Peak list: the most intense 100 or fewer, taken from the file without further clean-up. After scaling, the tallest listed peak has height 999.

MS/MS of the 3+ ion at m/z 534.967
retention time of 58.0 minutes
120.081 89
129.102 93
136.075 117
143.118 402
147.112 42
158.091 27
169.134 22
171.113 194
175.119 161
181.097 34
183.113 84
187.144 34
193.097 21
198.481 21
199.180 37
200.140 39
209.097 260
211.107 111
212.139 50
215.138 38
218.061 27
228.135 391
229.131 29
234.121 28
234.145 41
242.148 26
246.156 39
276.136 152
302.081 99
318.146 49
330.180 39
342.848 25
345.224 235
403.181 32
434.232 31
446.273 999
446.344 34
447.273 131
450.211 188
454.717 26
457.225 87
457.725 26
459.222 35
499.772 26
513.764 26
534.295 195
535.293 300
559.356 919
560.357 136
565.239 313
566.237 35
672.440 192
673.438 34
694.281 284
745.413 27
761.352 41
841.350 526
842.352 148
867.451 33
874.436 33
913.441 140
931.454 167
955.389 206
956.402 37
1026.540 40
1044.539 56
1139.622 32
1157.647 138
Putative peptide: AVM[Oxidation]KPTEGTILTVAR
Confidence in the match: high, 99%
Explained intensity: 51%
Bonds covered: 9 of 14
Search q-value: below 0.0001
Peak assignments: 446.273 is y4, 559.356 is y5, 143.118 is a2, 345.224 is y3, 171.113 is b2, 672.440 is y6, 931.454 is b9, 175.119 is y1, 276.136 is internal M[Oxidation]K, 913.441 is b9-H2O, 1157.647 is y11, 560.357 is y5 iso1, 447.273 is y4 iso1, 457.225 is b9-H2O(2+), 1044.539 is b10, 318.146 is b3, 246.156 is y2, 215.138 is internal TI, 187.144 is internal TI-CO, 673.438 is y6 iso1, 867.451 is b9-CH4SO, 1139.622 is b11-H2O, 229.131 is y2-NH3, 158.091 is y1-NH3, 457.725 is b9-H2O(2+) iso1, 513.764 is b10-H2O(2+)

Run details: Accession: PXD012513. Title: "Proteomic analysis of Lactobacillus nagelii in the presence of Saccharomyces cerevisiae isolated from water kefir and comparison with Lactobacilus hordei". Experimental condition: organism: Liquorilactobacillus hordei; strain: TMW 1.1822; material: whole culture cells; treatment: none (single culture); time: 10 hour; medium: water kefir medium. enzyme=trypsin. The fragmentation method was HCD, and the measurements were made on Q Exactive HF.